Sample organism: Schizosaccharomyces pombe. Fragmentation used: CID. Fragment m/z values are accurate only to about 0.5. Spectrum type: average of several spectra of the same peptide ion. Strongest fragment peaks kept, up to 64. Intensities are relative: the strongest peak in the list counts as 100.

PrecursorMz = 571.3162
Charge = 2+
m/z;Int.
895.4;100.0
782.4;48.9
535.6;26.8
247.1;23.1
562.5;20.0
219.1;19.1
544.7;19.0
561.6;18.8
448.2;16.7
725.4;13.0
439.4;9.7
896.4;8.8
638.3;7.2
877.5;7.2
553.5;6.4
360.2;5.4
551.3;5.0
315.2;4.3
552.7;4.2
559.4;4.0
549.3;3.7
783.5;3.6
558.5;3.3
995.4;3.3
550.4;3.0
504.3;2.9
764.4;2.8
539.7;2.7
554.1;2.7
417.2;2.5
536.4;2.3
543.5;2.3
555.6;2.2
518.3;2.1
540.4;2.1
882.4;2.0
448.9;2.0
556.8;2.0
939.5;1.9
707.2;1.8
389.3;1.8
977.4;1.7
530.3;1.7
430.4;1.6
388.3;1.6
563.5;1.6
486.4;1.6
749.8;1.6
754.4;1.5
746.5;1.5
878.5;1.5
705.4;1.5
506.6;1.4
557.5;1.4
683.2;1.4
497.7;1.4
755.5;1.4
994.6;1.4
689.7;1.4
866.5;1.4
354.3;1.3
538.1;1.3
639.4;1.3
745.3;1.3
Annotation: 219.1 = a2 | 247.1 = b2 | 360.2 = b3 | 417.2 = b4 | 439.4 = y8-H2O++ | 448.2 = y8++ | 504.3 = b5 | 551.3 = y4 | 562.5 = precursor-H2O++ | 638.3 = y5 | 639.4 = y5 13C | 725.4 = y6 | 764.4 = y7-H2O | 782.4 = y7 | 783.5 = y7 13C | 877.5 = y8-H2O | 882.4 = b8 | 895.4 = y8 | 896.4 = y8 13C | 995.4 = b9
Peptide candidates:
* FVIGSSYQLK (confident, 99%)
Modifications: none
Elemental formula: C54H84N12O15
Calculated monoisotopic mass: 1140.6179 Da
Bonds covered: 7 of 9
Species: Schizosaccharomyces pombe